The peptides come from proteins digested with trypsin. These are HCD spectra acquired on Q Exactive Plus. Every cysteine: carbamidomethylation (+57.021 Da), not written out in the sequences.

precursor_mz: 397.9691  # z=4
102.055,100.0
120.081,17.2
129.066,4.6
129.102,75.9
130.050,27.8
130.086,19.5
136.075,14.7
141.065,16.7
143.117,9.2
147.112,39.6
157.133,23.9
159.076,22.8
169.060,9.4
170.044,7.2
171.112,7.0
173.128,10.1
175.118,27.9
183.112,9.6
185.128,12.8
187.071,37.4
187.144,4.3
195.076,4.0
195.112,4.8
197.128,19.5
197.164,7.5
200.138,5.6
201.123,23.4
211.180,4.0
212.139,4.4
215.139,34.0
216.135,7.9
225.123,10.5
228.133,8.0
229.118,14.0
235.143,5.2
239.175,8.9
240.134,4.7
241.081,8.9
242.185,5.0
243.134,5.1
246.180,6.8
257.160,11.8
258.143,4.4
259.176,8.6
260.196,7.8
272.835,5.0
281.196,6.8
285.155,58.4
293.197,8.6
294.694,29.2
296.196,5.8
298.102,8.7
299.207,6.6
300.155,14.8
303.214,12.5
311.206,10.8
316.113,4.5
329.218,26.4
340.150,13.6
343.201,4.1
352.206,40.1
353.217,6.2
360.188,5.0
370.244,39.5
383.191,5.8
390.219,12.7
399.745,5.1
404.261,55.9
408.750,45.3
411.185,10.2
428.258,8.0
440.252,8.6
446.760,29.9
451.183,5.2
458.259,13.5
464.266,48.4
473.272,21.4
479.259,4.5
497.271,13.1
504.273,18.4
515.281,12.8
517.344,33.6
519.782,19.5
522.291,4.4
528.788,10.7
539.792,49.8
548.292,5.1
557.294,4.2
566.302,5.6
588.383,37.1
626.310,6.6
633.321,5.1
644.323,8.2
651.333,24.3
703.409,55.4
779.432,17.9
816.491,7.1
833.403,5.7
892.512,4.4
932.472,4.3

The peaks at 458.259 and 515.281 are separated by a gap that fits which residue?
Difference 57.022, in line with glycine (G) (residue mass 57.021).

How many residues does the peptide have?
14 residues.

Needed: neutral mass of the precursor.
Multiplying (m/z − 1.00728) by 4 gives a neutral mass of 1587.847 Da.

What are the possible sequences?
KSLEGEELDALTKR (0.99)

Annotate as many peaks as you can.
m/z 102.055: imm(E)
m/z 175.118: y1+
m/z 216.135: b2+
m/z 235.143: y6+++
m/z 258.143: b5++
m/z 259.176: y4++
m/z 272.835: y7+++
m/z 294.694: y5++
m/z 298.102: EGE-H2O internal
m/z 303.214: y2+
m/z 311.206: b3-H2O+
m/z 316.113: EGE internal
m/z 329.218: b3+
m/z 343.201: y6-H2O++
m/z 352.206: y6++
m/z 399.745: y7-H2O++
m/z 404.261: y3+
m/z 408.750: y7++
m/z 440.252: b4-H2O+
m/z 458.259: b4+
m/z 464.266: y8-H2O++
m/z 473.272: y8++
m/z 497.271: b5-H2O+
m/z 515.281: b5+
m/z 517.344: y4+
m/z 528.788: y9-H2O++
m/z 557.294: y10-H2O++
m/z 566.302: y10++
m/z 588.383: y5+
m/z 626.310: b6-H2O+
m/z 644.323: b6+
m/z 703.409: y6+
m/z 816.491: y7+
Apparently also in the isolation window: IADLKEEFVK (3+), giving y1+ 147.112, b2+ 185.128, y2+ 246.180, b3+ 300.155, y4+ 522.291, y5+ 651.333, y6+ 779.432, y7+ 892.512